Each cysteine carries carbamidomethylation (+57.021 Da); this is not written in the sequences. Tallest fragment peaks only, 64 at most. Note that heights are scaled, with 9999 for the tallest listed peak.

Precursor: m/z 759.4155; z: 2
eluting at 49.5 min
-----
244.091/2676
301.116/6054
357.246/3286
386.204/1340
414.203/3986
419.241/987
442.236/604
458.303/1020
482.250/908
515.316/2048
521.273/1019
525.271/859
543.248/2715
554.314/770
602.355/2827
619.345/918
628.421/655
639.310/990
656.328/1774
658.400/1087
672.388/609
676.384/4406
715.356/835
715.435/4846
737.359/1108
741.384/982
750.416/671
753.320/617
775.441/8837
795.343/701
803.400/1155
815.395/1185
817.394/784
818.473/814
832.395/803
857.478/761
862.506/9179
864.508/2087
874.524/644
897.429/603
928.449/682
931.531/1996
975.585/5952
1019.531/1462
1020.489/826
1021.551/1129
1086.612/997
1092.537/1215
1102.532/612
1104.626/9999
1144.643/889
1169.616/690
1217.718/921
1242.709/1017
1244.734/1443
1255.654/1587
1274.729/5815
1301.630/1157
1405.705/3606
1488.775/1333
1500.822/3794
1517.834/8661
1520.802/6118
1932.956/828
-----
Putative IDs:
  NEGIEIFLSGTPIK, probability 99%
Mods: none; Molecular formula: C69H112N16O22; Calculated monoisotopic mass: 1516.8137 Da; Mass error: +1.8 ppm; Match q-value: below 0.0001; Protein: TonB-linked outer membrane protein, SusC/RagA family (SAMN05444388_10231, A0A1M5IDF3); Position in protein: 757-770; Species: Flavobacterium johnsoniae; Order not fixed by the main ion series: N1-E2, P12-K14
Marked peaks: 1104.626 (y10), 862.506 (y8), 1517.834 (p), 301.116 (b3), 975.585 (y9), 1274.729 (y12), 715.435 (y7), 414.203 (b4), 357.246 (y3), 602.355 (y6), 543.248 (b5), 244.091 (b2), 515.316 (y5), 656.328 (b6), 386.204 (a4), 803.400 (b7), 458.303 (y4), 1086.612 (y10-H2O), 639.310 (b6-NH3), 1217.718 (y11), 750.416 (p-H2O^2)

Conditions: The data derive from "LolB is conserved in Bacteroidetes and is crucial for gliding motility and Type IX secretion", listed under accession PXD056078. The origin of the sample is Flavobacterium johnsoniae. The peptides result from digestion with trypsin. The peptides were measured on timsTOF Pro.